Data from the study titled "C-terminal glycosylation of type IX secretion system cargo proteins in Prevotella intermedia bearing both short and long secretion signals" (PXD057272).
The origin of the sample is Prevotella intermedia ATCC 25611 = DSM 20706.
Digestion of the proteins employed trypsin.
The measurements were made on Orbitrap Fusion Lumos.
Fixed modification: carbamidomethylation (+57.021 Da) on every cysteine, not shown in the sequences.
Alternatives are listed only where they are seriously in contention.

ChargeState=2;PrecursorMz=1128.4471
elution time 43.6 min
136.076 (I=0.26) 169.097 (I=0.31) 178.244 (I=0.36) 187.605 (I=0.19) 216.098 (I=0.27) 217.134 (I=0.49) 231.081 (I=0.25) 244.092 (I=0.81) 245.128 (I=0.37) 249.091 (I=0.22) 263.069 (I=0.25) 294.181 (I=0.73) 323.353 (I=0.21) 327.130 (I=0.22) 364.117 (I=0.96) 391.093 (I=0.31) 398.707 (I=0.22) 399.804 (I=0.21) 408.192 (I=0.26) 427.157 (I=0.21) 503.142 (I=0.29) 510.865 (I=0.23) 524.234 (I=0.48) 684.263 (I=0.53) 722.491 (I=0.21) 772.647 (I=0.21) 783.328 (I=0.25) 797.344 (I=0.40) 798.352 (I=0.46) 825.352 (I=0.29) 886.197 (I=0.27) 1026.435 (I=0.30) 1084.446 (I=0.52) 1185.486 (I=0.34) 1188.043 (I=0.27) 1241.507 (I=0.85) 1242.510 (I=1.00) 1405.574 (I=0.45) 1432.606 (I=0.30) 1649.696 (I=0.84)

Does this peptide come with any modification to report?
Yes. To be listed: oxidation on M4.

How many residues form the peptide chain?
19 amino acid residues.

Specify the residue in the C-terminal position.
K = lysine.

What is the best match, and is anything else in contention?
NETM[Oxidation]DPFYGTGDDICDDFK
P(correct): 90%

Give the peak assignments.
136.076 Imm-Y; 216.098 a2; 231.081 internal TM[Oxidation]-H2O; 244.092 b2; 249.091 internal TM[Oxidation]; 294.181 y2; 327.130 b3-H2O; 391.093 internal CDD; 524.234 y4; 684.263 y5; 797.344 y6; 825.352 y14++; 1084.446 y9; 1185.486 y10; 1242.510 y11; 1405.574 y12; 1649.696 y14

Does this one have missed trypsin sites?
Missed cleavages: none.

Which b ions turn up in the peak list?
b2.

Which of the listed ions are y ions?
y2, y4, y5, y6, y9, y10, y11, y12 and y14.

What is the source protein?
Hemin-binding protein (CUB97_01420, A0A2M8M762), residues 414 to 432.